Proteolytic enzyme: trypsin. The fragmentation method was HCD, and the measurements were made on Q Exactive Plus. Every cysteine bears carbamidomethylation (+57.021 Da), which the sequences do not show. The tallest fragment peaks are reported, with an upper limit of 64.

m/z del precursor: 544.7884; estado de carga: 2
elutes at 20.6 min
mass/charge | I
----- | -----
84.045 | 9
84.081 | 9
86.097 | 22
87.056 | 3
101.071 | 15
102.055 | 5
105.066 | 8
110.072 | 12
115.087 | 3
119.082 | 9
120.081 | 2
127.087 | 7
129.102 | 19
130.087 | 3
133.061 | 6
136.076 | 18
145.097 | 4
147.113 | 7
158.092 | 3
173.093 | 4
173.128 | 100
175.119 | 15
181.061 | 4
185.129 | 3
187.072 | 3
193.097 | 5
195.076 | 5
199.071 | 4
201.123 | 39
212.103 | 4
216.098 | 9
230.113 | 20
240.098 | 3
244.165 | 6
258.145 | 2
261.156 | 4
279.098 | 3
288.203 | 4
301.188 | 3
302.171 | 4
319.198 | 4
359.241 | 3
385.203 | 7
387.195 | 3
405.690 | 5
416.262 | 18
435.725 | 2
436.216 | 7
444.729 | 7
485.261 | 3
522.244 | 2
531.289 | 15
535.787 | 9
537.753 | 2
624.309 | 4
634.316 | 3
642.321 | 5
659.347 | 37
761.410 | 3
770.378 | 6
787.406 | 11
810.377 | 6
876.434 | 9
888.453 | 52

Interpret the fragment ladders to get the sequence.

Precursor: m/z 544.7884; charge: 2+; neutral mass: 1087.562 Da.

Beginning at water plus a proton (19.018), read the y ions from the C-terminus:
y1 175.119: +156.101 = R
y2 288.203: +113.084 = L/I
y3 359.241: +71.038 = A
y4 416.262: +57.021 = G
y5 531.289: +115.027 = D
y6 659.347: +128.058 = Q
y7 787.406: +128.059 = Q
y8 888.453: +101.047 = T
MH+ - last y ion: 200.12 = a gap consistent with L/I + S, or T + V

b series (read from the N-terminus; start 1.007, a proton):
b2 201.123: +200.116 = a gap consistent with L/I + S, or T + V
b3 302.171: +101.048 = T

So far the sequence reads <200.116>TQQDGALR, with masses in place of the unread parts. L = Leu or Ile.

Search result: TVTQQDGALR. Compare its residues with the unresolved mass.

Gap 200.116 -> TV (200.116)
Peptide mass: 1087.562 Da (calculated).

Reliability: 99%
Ions assigned:
- 173.13: a2
- 888.45: y8
- 201.12: b2
- 659.35: y6
- 86.10: imm. L/I
- 230.11: internal-TQ
- 416.26: y4
- 531.29: y5
- 175.12: y1
- 101.07: imm. Q
- 787.41: y7
- 84.05: imm. Q-NH3
- 535.79: prec-H2O++
- 444.73: y8++
- 385.20: y7-H2O++
- 436.22: y8-NH3++
- 770.38: y7-NH3
- 642.32: y6-NH3
- 212.10: internal-TQ-H2O
- 288.20: y2
- 302.17: b3
- 185.13: internal-AL
- 485.26: y9-H2O++
- 158.09: y1-NH3
- 359.24: y3
- 435.73: y8-H2O++